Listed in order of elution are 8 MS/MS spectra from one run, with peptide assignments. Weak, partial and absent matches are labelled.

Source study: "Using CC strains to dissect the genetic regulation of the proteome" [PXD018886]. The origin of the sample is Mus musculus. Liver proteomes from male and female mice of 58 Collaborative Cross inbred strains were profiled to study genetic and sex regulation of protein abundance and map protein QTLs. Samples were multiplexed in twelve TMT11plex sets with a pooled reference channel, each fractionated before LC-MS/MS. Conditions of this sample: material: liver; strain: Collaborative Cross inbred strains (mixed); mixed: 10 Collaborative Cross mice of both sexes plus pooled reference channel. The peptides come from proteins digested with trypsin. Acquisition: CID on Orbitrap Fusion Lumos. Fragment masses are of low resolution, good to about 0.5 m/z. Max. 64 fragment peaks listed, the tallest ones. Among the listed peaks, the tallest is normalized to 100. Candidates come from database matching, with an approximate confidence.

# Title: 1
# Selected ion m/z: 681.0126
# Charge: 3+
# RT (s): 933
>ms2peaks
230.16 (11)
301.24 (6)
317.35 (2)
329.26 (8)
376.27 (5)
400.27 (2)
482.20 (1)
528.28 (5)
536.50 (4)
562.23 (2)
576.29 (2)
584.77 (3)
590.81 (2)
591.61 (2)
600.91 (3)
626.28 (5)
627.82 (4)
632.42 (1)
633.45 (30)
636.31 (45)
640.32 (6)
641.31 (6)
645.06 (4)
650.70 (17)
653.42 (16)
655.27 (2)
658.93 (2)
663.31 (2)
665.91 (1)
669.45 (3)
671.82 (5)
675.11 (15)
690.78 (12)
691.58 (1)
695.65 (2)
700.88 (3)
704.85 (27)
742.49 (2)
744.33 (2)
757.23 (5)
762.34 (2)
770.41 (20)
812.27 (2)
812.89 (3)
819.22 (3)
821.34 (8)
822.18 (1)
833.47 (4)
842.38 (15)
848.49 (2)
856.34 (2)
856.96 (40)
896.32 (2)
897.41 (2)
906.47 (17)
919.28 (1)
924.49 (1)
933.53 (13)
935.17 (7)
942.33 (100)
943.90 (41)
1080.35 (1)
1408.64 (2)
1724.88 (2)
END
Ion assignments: 301.24 = a1, 329.26 = b1, 376.27 = y1, 400.27 = b2, 528.28 = b3, 600.91 = y7^2, 633.45 = y3, 636.31 = y8^2, 675.11 = precursor-18^3, 700.88 = y9^2, 704.85 = b10^2, 742.49 = a5, 757.23 = y10^2, 770.41 = b5, 812.27 = y11-18^2, 821.34 = y11^2, 833.47 = b12^2, 856.96 = y12^2, 1408.64 = b10
Rank 1: (+229.16)-VAQLEAQC(+57.02)QEPC(+57.02)K(+229.16), carrying a sodium ion in place of a proton (+21.982 Da) at an undetermined site
Estimated confidence: very likely, 90%

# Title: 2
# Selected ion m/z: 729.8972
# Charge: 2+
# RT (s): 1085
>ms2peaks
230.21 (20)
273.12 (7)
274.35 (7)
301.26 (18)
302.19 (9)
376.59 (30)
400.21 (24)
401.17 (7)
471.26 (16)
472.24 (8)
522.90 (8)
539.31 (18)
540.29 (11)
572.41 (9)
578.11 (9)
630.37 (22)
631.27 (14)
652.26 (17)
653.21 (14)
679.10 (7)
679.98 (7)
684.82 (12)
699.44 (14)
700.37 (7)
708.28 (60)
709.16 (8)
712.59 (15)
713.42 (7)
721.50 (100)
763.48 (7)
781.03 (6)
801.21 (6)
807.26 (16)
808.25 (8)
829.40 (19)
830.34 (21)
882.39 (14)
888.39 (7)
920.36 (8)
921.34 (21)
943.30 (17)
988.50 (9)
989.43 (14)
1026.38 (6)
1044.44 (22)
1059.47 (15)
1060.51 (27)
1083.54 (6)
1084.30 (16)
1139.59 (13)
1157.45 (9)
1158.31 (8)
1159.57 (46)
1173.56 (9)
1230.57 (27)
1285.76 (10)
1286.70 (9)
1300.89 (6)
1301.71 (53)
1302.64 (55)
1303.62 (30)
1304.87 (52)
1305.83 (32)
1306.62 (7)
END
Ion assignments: 539.31 = y2, 578.11 = b3, 652.26 = y3, 679.10 = b4, 763.48 = y4-17, 807.26 = b5, 808.25 = b5 iso1, 920.36 = b6, 1083.54 = b7
Rank 1: (+229.16)-GC(+57.02)MTQLYK(+229.16)
Estimated confidence: likely, 65%

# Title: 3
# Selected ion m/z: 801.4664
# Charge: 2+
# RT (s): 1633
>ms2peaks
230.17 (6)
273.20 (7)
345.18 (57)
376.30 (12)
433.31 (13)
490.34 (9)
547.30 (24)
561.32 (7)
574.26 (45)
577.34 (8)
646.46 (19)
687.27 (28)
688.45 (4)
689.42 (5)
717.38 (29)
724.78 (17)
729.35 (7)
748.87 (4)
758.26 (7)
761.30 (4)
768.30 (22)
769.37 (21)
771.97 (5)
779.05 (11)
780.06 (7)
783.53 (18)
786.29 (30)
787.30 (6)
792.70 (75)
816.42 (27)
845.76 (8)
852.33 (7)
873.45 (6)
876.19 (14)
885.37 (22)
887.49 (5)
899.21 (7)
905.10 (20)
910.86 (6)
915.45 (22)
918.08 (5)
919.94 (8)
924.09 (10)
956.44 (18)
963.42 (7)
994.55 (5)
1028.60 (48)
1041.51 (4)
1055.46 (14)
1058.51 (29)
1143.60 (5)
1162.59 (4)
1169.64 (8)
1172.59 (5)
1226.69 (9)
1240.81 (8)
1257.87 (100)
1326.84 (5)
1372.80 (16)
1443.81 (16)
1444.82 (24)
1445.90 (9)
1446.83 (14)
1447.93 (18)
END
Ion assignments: 345.18 = b1, 376.30 = y1, 433.31 = y2, 547.30 = y3, 574.26 = b3, 646.46 = y4, 687.27 = b4, 688.45 = b4 iso1, 717.38 = y5, 768.30 = b5-18, 786.29 = b5, 787.30 = b5 iso1, 792.70 = precursor-18^2, 816.42 = y6, 885.37 = b6, 915.45 = y7, 956.44 = b7, 1028.60 = y8, 1055.46 = b8, 1143.60 = y9, 1169.64 = b9, 1226.69 = b10, 1240.81 = y10-17, 1257.87 = y10
Rank 1: (+229.16)-N(+0.98)NDLVVAVNGK(+229.16)
Estimated confidence: very likely, 95%

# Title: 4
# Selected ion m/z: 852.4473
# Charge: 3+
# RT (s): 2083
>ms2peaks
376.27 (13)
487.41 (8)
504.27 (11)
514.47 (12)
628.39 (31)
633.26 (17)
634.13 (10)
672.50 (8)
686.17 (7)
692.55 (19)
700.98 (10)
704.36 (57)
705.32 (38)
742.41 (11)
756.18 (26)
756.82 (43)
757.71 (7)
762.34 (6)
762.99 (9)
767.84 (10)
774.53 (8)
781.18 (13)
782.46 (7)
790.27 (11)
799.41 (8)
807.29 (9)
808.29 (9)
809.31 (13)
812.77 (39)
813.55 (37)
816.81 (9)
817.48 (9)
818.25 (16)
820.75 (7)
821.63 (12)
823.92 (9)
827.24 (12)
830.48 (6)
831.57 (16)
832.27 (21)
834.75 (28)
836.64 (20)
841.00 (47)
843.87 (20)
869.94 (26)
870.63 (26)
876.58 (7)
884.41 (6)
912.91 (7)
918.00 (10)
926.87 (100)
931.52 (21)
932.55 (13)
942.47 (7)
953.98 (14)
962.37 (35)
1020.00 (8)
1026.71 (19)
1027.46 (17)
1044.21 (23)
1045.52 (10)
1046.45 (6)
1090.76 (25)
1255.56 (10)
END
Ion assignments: 376.27 = y1, 487.41 = y2-17, 504.27 = y2, 514.47 = b6^2, 628.39 = b8^2, 633.26 = y3, 692.55 = b9^2, 704.36 = y4, 756.82 = b10^2, 799.41 = y5-18, 809.31 = b5, 812.77 = b11^2, 817.48 = y5, 869.94 = b12^2, 926.87 = b13^2, 931.52 = y6, 932.55 = y6 iso1, 942.47 = y13^2, 962.37 = b14^2, 1026.71 = b15^2, 1027.46 = b6, 1090.76 = b16^2 or y16-18^2, 1255.56 = b8
Rank 1: (+229.16)-QAQDHW(+31.99)LDQQLNIAEQK(+229.16)
Estimated confidence: very likely, 90%

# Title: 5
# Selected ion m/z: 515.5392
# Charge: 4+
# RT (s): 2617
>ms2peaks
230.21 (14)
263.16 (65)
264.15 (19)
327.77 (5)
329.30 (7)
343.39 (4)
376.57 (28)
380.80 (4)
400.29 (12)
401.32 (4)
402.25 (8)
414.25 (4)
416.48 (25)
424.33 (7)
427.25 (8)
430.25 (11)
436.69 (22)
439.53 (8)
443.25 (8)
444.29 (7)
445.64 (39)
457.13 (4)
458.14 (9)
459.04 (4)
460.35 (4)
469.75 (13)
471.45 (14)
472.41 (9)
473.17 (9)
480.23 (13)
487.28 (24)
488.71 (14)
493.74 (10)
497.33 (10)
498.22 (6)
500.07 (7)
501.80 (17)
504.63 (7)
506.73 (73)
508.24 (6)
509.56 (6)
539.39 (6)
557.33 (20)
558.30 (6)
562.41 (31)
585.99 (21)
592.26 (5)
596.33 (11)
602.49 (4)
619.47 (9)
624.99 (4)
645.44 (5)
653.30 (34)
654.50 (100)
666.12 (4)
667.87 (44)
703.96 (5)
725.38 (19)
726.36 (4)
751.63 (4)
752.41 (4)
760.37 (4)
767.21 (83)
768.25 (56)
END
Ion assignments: 445.64 = y10^3 or y6^2, 501.80 = y12^3, 557.33 = b3, 558.30 = b3 iso1, 562.41 = y8^2, 585.99 = b9^2, 596.33 = y3, 619.47 = y9^2, 653.30 = y4, 654.50 = b10^2 or b4, 667.87 = y10^2, 725.38 = b5, 726.36 = b5 iso1
Rank 1: (+229.16)-ITLPAPNPDHVGGYK(+229.16) plus a sodium ion in place of a proton (+21.982 Da), site not determined
Estimated confidence: very likely, 90%

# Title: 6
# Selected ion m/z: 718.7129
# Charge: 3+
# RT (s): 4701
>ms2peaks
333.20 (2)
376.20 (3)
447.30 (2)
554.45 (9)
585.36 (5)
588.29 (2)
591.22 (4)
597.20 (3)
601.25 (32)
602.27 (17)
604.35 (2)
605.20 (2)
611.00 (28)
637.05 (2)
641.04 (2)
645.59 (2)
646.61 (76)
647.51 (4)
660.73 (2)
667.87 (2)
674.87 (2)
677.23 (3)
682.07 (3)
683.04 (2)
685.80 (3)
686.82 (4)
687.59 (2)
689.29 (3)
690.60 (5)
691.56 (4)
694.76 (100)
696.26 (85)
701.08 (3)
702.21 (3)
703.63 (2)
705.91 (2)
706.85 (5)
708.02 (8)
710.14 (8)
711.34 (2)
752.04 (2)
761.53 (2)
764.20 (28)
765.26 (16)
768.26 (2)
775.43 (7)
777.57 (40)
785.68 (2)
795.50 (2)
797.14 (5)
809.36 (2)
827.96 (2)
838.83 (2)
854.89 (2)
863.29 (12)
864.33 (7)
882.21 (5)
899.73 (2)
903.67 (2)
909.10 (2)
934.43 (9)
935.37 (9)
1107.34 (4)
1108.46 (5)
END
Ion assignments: 554.45 = b8^2, 601.25 = y6, 602.27 = y6 iso1, 611.00 = b9^2, 646.61 = b10^2, 696.26 = b11^2, 764.20 = y7, 765.26 = y7 iso1, 775.43 = b5, 777.57 = b12^2, 863.29 = y8, 864.33 = y8 iso1, 934.43 = y9, 935.37 = b6, 1107.34 = b8
Rank 1: (+229.16)-YALVVC(+57.02)GDIAVYPSGNAR
Estimated confidence: very likely, 90%

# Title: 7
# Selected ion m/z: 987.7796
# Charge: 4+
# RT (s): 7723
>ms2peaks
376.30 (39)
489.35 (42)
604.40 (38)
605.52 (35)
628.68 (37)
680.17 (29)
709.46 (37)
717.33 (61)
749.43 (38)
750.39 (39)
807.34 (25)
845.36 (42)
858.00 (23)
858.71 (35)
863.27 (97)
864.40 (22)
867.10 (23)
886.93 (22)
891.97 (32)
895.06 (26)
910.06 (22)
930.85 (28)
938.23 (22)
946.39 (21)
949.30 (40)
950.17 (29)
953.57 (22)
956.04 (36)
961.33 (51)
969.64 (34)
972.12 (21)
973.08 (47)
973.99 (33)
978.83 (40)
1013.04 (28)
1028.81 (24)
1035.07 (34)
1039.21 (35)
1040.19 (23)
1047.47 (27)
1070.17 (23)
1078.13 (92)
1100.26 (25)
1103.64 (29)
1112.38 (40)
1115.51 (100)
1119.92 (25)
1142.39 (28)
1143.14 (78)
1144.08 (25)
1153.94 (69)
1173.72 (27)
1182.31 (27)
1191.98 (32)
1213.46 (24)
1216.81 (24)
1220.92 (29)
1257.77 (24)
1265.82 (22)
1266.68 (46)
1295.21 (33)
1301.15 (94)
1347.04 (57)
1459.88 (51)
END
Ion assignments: none made
Rank 1: unknown

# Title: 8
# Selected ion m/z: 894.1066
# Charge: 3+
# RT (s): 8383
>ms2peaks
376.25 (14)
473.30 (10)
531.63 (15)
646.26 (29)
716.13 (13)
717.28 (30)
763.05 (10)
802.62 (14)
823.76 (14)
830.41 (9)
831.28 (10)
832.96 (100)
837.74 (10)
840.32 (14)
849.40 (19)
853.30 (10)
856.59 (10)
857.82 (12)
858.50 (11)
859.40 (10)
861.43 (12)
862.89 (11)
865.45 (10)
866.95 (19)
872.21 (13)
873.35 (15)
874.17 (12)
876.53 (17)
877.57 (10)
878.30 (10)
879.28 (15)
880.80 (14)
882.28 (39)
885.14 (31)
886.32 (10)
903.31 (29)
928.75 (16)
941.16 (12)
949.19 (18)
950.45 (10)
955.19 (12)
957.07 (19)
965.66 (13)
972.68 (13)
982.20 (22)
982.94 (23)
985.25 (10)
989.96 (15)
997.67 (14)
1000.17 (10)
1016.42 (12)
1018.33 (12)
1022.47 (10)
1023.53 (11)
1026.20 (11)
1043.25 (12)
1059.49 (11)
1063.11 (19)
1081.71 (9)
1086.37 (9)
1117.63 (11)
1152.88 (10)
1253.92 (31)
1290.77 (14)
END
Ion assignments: 646.26 = y5, 717.28 = y6, 832.96 = b12^2, 903.31 = y7, 1016.42 = y8, 1253.92 = b19^2, 1290.77 = b9
Rank 1: (+229.16)-EVQSEFIEVMNEIWAN(+0.98)DQIR
Estimated confidence: toss-up, 50%
Alternative assignments: (+229.16)-EVQSEFIEVMNEIWANDQ(+0.98)IR, long shot, 35%